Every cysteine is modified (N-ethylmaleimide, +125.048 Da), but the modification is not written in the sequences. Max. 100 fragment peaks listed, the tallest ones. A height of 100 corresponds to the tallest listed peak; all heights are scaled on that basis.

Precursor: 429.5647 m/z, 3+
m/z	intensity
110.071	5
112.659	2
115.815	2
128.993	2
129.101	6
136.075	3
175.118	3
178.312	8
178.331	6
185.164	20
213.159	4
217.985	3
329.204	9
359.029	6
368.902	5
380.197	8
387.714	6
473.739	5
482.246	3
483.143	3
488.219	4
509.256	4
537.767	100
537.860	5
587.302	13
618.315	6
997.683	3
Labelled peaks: 175.118 = y1 +R, 618.315 = y6, 387.714 = y7 2+ +R, 473.739 = y9 2+ +GD, 509.256 = y10 2+ +A, 537.767 = y11 2+ +G, 587.302 = y12 2+ +V, 213.159 = b2 +LV, 185.164 = a2
Proposed peptide: LVGAGDRPASSTR
ID confidence: confident, 99%
Theoretical neutral mass: 1285.6739 Da | Mass error: -1.2 ppm | Cleavages seen: 7 of 12 | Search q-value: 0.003 | Order taken from the database: G5-D6, P8-T12

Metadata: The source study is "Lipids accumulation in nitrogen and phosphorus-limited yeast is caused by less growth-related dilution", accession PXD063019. Species listed for the study: Yarrowia lipolytica and Rhodotorula toruloides. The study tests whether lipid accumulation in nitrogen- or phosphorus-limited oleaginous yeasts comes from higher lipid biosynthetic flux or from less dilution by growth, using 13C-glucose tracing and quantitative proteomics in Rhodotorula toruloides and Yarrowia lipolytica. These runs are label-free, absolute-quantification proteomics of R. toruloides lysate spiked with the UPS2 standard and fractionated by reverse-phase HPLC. Experimental condition: strain: IFO0880; material: cells; method: label-free data-dependent acquisition, Orbitrap Fusion Lumos. The peptides come from proteins digested with trypsin. The fragments were produced by HCD.